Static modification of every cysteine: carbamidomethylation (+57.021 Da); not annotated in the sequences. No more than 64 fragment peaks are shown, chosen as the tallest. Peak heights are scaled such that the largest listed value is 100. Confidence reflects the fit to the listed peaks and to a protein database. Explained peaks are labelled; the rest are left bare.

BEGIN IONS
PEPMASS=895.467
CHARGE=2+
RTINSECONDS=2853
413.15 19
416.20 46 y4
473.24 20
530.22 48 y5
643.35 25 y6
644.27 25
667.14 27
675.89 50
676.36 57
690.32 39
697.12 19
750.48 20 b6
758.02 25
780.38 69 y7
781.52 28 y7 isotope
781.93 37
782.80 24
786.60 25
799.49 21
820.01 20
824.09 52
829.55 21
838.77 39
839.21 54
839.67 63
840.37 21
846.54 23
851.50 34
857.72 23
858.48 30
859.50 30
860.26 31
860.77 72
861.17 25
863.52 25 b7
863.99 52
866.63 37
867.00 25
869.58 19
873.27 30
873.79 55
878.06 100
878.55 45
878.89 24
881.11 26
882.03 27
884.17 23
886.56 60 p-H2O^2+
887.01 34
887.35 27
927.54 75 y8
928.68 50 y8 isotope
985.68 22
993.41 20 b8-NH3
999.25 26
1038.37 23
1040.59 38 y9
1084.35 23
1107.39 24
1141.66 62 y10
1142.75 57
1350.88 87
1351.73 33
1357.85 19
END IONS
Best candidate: YLDEKTIFHLNPSGR
Estimated probability: 0.99
Modified residues: none | Theoretical neutral mass: 1788.9159 Da | Share of listed intensity explained: 24% | Backbone bonds with an ion: 7 of 14 | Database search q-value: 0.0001 | Stretches of unproven order: Y1-K5, P12-R15

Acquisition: The sample derives from Arabidopsis thaliana. Experimental condition: strain: Col-0; material: seedlings; time: 12 days growth; extract: Strep-Tactin affinity purification of TST-AGO1 complexes. Enzymatic digestion was performed using trypsin. Instrument: Orbitrap Fusion (fragmentation by CID). MS2 resolution: low (0.5 m/z tolerance).